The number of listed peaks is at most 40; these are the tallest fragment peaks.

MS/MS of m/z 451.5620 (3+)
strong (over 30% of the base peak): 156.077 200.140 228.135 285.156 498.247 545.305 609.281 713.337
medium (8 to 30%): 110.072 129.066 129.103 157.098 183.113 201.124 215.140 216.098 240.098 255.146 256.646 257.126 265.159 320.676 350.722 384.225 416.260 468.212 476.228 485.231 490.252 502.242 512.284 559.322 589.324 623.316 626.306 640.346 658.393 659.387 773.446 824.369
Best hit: NLGVQQSQGWVH [0.99]
Calculated mass: 1351.6633 Da; Protein's organism: Homo sapiens; Observed mass: 1351.664 Da; Order taken from the database: N1-L2, G9-W10
Peak assignments:
- 200.140: a2
- 498.247: y4
- 156.077: y1
- 228.135: b2
- 713.337: y6
- 285.156: b3
- 609.281: y5-NH3
- 384.225: b4
- 255.146: y2
- 626.306: y5
- 129.103: internal GV-CO
- 512.284: b5
- 476.228: y8-H2O^2+
- 640.346: b6
- 485.231: y8^2+
- 157.098: internal GV
- 623.316: b6-NH3
- 110.072: H immonium
- 257.126: internal QQ
- 824.369: y7-NH3
- 216.098: internal QS

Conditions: The sample material stems from Homo sapiens. Fragmentation technique: HCD.